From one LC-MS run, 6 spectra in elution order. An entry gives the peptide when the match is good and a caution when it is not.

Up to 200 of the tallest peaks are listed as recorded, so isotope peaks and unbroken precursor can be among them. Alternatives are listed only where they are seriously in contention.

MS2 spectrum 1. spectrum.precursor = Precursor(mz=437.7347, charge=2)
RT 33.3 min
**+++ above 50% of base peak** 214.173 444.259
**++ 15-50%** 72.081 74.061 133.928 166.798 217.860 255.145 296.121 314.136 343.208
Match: [+42.0106]-STTVTAPR (prob. 90%)
Explained intensity: 61%
Annotated peaks:
- y3, 343.21
- y4, 444.26
- y2-NH3, 255.15
- b3-H2O, 314.14
- imm. V, 72.08
- imm. T, 74.06

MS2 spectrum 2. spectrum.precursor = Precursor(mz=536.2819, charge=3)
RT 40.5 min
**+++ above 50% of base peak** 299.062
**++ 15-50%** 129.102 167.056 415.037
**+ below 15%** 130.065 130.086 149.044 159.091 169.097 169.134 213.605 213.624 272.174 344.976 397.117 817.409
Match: APVGGSLAHGGVSVDGAR (prob. 60%)
Annotated peaks:
- y9, 817.41
- b2, 169.10

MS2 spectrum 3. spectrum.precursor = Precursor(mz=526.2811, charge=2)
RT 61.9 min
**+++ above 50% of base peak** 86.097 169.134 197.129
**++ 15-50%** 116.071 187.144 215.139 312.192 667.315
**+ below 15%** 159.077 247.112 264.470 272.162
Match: TGLIGFGSSGR (prob. 90%)
Explained intensity: 35%
Annotated peaks:
- y7, 667.32
- b2, 159.08
- b3, 272.16
- imm. L/I, 86.10

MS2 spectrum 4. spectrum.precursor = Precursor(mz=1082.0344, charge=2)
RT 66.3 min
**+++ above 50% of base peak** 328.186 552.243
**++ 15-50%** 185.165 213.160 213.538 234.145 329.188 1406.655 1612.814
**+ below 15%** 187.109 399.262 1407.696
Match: LVDVSQDVIIREEDC[+57.0215]GTSK (prob. 60%)
Annotated peaks:
- y2, 234.15
- y5, 552.24
- b2, 213.16
- b3, 328.19
- a2, 185.17
- internal VS, 187.11
- b3 iso1, 329.19

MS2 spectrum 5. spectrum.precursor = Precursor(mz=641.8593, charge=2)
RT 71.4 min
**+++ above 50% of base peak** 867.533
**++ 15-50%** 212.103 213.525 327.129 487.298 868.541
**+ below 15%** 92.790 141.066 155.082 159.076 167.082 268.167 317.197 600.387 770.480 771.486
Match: GTADAPGLLAVAAR (prob. 90%)
Explained intensity: 86%
Annotated peaks:
- y3, 317.20
- y5, 487.30
- y6, 600.39
- y8, 770.48
- y9, 867.53
- b2, 159.08
- b2-H2O, 141.07
- b3-H2O, 212.10
- b4-H2O, 327.13
- internal PG, 155.08
- internal PGL, 268.17
- y8 iso1, 771.49
- y9 iso1, 868.54

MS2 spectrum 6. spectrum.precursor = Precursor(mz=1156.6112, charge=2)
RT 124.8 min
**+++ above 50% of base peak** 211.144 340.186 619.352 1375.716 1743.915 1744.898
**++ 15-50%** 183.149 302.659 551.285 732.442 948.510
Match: GATPLEPSLAAADAVTDIPSFLR (prob. 60%)
Annotated peaks:
- y5, 619.35
- y6, 732.44
- y8, 948.51
- y13, 1375.72
- y17, 1743.92
- internal PL-CO, 183.15
- internal PL, 211.14
- internal PLE, 340.19

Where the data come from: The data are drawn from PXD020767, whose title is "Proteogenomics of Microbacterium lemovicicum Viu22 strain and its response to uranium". The origin of the sample is Microbacterium sp. LEw-1055. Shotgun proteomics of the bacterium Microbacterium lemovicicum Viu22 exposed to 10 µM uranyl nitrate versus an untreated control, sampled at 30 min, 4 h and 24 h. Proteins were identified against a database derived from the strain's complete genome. Protease: trypsin. Acquisition instrument: Q Exactive HF.